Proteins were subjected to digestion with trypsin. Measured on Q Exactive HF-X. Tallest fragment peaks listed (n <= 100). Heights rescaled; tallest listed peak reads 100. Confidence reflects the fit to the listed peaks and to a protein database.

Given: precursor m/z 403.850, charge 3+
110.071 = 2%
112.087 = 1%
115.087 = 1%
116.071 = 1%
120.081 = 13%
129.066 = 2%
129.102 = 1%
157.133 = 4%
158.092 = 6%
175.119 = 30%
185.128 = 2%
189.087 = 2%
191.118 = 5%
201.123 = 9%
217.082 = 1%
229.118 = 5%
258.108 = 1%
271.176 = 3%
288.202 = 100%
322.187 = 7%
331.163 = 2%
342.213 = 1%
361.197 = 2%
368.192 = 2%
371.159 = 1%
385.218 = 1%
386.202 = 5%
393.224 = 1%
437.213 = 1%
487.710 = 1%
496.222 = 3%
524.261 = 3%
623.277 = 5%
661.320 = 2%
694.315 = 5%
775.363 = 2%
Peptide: AFSENHYWR (confidence 0.90)
Modifications: none; Elemental formula: C56H72N16O15; Share of listed intensity explained: 31%; Neutral mass: 1208.528 Da; Termini: one end was not made by the enzyme
Explained peaks: 110.071 immonium H, 112.087 immonium R-17, 120.081 immonium F, 158.092 y1-17, 175.119 y1, 191.118 a2, 331.163 y4^2, 361.197 y2, 487.710 y7-17^2, 496.222 y7^2, 524.261 y3, 661.320 y4, 775.363 y5